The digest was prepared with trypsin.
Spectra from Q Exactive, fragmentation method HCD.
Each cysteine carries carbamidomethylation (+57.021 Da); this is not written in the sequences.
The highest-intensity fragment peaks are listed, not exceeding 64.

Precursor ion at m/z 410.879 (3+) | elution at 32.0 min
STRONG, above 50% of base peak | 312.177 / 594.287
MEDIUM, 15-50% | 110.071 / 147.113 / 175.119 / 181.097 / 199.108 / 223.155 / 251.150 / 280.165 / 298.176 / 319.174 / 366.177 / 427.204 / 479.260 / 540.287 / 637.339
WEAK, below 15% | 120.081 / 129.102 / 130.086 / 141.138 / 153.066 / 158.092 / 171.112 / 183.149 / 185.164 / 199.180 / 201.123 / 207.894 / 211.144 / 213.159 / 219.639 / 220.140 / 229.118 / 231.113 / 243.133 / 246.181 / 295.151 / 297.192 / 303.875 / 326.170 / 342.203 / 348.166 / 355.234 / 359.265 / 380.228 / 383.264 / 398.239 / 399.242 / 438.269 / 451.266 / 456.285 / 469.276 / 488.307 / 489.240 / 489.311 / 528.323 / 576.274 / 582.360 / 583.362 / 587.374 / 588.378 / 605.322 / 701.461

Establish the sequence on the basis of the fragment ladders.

Taking the precursor at m/z 410.879 with its charge of 3+, we get a neutral mass of 1229.615 Da.

The y-ion series, read from the C-terminus, with a start of 19.018 (water plus a proton):
y1 175.119: +156.101 = R
y2 312.177: +137.058 = H
y3 427.204: +115.027 = D
y4 540.287: +113.083 = L/I
y5 637.339: +97.052 = P
MH+ minus the last y ion: 593.28 = a gap, left open

Stepping through the b ions from the N-terminus, beginning from a proton (1.007):
b2 251.150: +250.143 = a gap that could be H + L/I
b3 366.177: +115.027 = D
b4 479.260: +113.083 = L/I
b5 594.287: +115.027 = D

Reading, N- to C-terminus: (250.143 Da)DLDPLDHR (unresolved stretches are given as masses). Leu and Ile weigh the same, so both are written L.

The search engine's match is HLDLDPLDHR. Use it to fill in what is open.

250.143 = HL (calculated 250.143)
Total: 1229.615 Da calculated, 1229.615 Da from the precursor.

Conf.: 99%
Ion assignments: 110.071 Imm-H, 158.092 y1-NH3, 175.119 y1, 183.149 internal PL-CO, 201.123 internal LD-CO, 211.144 internal PL, 223.155 a2, 229.118 internal LD, 251.150 b2, 295.151 y2-NH3, 312.177 y2, 319.174 y5++, 326.170 internal LDP, 342.203 internal LDL, 348.166 b3-H2O, 366.177 b3, 427.204 y3, 451.266 a4, 479.260 b4, 540.287 y4, 576.274 b5-H2O, 594.287 b5, 637.339 y5